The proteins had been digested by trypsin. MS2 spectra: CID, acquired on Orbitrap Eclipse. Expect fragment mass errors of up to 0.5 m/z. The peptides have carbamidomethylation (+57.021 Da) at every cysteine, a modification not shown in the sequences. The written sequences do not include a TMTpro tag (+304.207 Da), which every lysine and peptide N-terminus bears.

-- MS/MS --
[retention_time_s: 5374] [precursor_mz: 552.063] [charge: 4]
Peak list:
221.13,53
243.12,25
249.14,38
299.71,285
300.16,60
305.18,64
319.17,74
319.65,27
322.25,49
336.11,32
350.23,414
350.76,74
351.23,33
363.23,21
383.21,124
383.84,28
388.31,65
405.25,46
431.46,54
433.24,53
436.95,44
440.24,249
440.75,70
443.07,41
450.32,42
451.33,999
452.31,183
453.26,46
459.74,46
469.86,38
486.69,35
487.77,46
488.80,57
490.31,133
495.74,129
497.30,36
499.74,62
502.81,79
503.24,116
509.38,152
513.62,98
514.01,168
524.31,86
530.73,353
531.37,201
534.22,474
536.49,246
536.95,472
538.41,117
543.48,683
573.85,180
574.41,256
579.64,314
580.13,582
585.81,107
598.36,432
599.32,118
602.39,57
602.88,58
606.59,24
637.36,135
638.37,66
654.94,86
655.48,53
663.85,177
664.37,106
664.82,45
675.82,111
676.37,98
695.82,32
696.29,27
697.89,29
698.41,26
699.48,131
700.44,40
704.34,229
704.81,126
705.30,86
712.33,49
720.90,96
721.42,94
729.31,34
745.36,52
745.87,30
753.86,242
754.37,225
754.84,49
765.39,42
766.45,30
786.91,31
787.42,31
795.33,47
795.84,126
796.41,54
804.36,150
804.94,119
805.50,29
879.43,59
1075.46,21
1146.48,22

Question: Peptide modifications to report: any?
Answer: The answer is no.

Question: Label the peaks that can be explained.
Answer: 451.33 (y1+), 598.36 (y2+), 299.71 (y2++), 699.48 (y3+), 350.23 (y3++), 530.73 (y7++), 663.85 (y10++), 720.90 (y11++), 490.31 (b2+), 637.36 (b3+), 765.39 (b4+), 879.43 (b5+), 1075.46 (b7+), 538.41 (b7++), 1146.48 (b8+), 573.85 (b8++), 675.82 (b10++), 704.34 (b11++), 753.86 (b12++), 804.36 (b13++), 654.94 (y10-H2O++), 405.25 (a1+), 452.31 (y1+ 13C), 599.32 (y2+ 13C), 638.37 (b3+ 13C), 700.44 (y3+ 13C)

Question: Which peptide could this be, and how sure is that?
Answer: QGFQNPVAGFGVTFK, probability 0.99

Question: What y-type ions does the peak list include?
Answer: y1, y2, y3, y7, y10 and y11.

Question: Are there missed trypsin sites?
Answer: Count: 0.

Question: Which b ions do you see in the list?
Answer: b2, b3, b4, b5, b7, b8, b10, b11, b12 and b13.